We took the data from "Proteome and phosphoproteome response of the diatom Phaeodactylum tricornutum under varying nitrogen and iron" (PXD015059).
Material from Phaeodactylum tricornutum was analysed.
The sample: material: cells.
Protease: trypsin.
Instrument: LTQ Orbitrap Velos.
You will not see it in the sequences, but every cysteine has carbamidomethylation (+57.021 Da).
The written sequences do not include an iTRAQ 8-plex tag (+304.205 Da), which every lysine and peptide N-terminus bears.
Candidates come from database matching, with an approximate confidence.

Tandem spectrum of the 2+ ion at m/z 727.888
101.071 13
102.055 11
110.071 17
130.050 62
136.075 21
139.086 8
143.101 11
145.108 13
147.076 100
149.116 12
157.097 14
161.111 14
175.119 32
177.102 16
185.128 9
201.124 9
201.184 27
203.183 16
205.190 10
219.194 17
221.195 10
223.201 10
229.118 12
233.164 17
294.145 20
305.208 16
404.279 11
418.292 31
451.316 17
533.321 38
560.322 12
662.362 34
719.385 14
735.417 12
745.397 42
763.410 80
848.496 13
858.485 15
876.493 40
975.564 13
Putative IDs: {"LDETIVEGFQ": "99%"}
Elemental formula: C58[13C]7H103N14[15N]O22; Monoisotopic mass: 1453.7607 Da; Intensity explained: 61%; Cleavages seen: 8 of 9; Observed mass: 1453.761 Da; Residues the ladder does not order: E7-G8
Peaks accounted for: 147.076 -> y1, 294.145 -> y2, 418.292 -> b1, 533.321 -> b2, 662.362 -> b3, 763.410 -> b4, 876.493 -> b5, 975.564 -> b6, 130.050 -> y1-NH3, 745.397 -> b4-H2O, 858.485 -> b5-H2O, 735.417 -> a4, 848.496 -> a5, 201.124 -> internal VE-CO, 229.118 -> internal VE, 101.071 -> Imm-Q, 102.055 -> Imm-E